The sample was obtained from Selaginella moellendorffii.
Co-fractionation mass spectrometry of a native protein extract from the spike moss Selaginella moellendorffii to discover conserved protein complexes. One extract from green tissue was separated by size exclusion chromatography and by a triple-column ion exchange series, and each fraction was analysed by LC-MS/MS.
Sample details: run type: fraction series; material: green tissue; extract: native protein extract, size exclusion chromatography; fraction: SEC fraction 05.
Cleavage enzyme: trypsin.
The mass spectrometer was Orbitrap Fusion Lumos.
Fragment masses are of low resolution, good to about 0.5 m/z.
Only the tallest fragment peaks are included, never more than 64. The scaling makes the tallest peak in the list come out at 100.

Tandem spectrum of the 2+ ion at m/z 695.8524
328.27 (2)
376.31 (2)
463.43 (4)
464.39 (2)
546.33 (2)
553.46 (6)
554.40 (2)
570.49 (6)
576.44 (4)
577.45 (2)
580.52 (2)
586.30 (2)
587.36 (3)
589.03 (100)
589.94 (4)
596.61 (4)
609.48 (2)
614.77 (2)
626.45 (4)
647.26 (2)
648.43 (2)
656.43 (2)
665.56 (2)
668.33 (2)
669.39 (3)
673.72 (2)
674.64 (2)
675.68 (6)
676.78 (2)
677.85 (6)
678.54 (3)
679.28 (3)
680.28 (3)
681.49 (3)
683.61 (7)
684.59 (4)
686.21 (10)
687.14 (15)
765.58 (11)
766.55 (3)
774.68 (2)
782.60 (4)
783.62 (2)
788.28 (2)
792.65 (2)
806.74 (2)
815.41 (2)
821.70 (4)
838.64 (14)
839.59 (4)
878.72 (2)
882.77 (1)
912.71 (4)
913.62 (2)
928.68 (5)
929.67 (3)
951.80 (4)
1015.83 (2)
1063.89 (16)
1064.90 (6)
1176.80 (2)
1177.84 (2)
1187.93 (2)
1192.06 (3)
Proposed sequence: VDPQLFDISGGSR (confidence 0.99)
Mods: none | Bond coverage: 6 of 12 | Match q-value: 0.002 | Source protein: WPP domain-containing protein (SELMODRAFT_31007, D8S209) | Protein positions: 112-124 | Taxon: Selaginella moellendorffii | Neutral mass: 1389.690 Da | Specificity: one end was not made by the enzyme | Residues whose order the peaks leave open: V1-D2, P3-Q4, F6-D7, G10-R13
Marked peaks: 376.31 is y4, 463.43 is y5, 464.39 is y5+i, 553.46 is b5, 554.40 is b5+i, 576.44 is y6, 577.45 is y6+i, 589.03 is y11(2+), 683.61 is b6-NH3, 687.14 is precursor-H2O(2+), 838.64 is y8, 839.59 is y8+i, 928.68 is b8, 929.67 is b8+i, 951.80 is y9, 1015.83 is b9, 1176.80 is y11, 1177.84 is y11+i